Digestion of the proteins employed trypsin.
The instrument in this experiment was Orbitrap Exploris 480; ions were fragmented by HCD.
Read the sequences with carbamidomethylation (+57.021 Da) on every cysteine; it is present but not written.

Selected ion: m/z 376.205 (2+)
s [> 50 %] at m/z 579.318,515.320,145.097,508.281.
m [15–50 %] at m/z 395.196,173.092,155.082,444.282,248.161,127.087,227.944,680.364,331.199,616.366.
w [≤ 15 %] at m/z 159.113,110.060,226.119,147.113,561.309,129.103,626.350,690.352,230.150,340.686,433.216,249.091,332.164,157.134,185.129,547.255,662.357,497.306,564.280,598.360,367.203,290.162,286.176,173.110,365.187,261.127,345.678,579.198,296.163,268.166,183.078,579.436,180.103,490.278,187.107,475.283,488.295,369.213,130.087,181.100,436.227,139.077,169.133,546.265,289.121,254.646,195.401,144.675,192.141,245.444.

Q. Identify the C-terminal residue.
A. K (lysine).

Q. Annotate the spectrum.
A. 129.10 -> y(1)-H2O, 130.09 -> y(1)-NH3, 145.10 -> a(2), 147.11 -> y(1), 155.08 -> b(2)-H2O, 157.13 -> internal AL-CO, 173.09 -> b(2), 185.13 -> internal AL, 226.12 -> b(3)-H2O, 230.15 -> y(2)-H2O, 248.16 -> y(2), 249.09 -> internal M(+15.99)T, 254.65 -> y(4)²⁺, 261.13 -> internal LM(+15.99), 268.17 -> internal TAL-H2O, 286.18 -> internal TAL, 290.16 -> y(5)²⁺, 331.20 -> y(3)-CH4SO, 332.16 -> internal ALM(+15.99), 340.69 -> y(6)²⁺, 367.20 -> prec-H2O²⁺, 395.20 -> y(3), 444.28 -> y(4)-CH4SO, 508.28 -> y(4), 515.32 -> y(5)-CH4SO, 561.31 -> y(5)-H2O, 579.32 -> y(5), 616.37 -> y(6)-CH4SO, 662.36 -> y(6)-H2O, 680.36 -> y(6)

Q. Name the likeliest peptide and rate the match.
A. ATALM(+15.99)TK
Confidence: 99%

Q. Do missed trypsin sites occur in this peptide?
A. It has none.

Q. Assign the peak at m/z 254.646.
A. The identity of the m/z 254.646 peak is y(4)²⁺: the last 4 residues (LMTK), charge 2+.